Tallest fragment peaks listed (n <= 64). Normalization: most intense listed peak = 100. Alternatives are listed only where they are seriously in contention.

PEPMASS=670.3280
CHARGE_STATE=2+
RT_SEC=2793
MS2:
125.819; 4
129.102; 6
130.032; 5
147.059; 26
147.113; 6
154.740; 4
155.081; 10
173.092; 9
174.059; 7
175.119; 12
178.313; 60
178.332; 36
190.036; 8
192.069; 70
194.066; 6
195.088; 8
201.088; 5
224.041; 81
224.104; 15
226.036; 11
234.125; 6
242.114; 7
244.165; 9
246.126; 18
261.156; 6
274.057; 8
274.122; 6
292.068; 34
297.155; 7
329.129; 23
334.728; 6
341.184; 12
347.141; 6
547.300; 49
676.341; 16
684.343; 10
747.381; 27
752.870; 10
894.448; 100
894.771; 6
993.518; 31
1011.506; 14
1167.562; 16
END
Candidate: ATC(+71.04)VFAEPQFR (firm)
Mods: propionamide on C3; Precursor error: +1.8 ppm; Explained intensity: 37%; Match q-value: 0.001; Observed mass: 1338.641 Da
Interpreted peaks: b2-H2O (155.081) | b2 (173.092) | y1 (175.119) | b3-H2O (329.129) | b3 (347.141) | y4 (547.300) | y5 (676.341) | y6 (747.381) | y7 (894.448) | y8 (993.518) | y9 (1167.562)

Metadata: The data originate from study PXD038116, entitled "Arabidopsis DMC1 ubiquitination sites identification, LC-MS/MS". Experimental condition: organism: Arabidopsis thaliana; material: recombinant DMC1 protein purified from Escherichia coli; treatment: in vitro ubiquitination assay. Protease used: trypsin. Note that the instrument was Orbitrap Fusion Lumos.